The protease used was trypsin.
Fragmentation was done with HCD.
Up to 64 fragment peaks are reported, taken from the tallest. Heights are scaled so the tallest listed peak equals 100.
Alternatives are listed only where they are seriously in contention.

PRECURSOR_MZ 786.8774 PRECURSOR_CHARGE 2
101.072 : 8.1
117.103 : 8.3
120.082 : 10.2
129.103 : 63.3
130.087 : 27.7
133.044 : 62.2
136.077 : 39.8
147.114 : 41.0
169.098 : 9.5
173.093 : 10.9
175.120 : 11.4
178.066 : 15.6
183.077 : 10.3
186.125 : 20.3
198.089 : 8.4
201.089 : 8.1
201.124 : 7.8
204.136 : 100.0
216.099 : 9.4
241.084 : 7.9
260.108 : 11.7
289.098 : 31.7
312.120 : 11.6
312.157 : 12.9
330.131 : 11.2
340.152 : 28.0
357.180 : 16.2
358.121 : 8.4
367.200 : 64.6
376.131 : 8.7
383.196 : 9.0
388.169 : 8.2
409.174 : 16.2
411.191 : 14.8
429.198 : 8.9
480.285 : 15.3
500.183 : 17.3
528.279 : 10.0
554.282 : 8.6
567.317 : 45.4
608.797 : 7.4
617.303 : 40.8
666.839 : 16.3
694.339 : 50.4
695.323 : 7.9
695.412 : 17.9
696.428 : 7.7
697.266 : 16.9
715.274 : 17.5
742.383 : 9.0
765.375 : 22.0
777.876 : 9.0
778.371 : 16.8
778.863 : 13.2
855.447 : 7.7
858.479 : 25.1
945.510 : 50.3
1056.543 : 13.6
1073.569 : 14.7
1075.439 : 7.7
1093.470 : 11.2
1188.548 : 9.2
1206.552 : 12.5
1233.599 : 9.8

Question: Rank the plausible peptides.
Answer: (pyro)-QEVC(cam)QSYKSLYGK
Probability correct: 99%
Also possible: none in contention

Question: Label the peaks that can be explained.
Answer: y2 204.136, y3 367.200, y1-H2O 129.103, immonium C(cam) 133.044, y8 945.510, y5 567.317, y1 147.114, y10²⁺ 617.303, immonium Y 136.077, C(cam)Q internal 289.098, b3 340.152, y1-NH3 130.087, y7 858.479, y2-H2O 186.125, y6 695.412, b6 715.274, b4 500.183, b6-H2O 697.266, precursor-H2O²⁺+i 778.371, y11²⁺ 666.839, y4 480.285, y9 1073.569, y9-NH3 1056.543, a3 312.157, b10 1206.552, VC(cam) internal 260.108, b9 1093.470, y9-H2O²⁺ 528.279, y10 1233.599, QS internal 216.099, b10-H2O 1188.548, precursor-H2O²⁺ 777.876, C(cam)QS internal 376.131, C(cam)QS-H2O internal 358.121, QS-H2O internal 198.089, VC(cam)Q internal 388.169, immonium Q 101.072, b2 241.084, SL internal 201.124, y10-NH3²⁺ 608.797

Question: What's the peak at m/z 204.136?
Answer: m/z 204.136: y2, the last 2 residues (GK), charge 1+.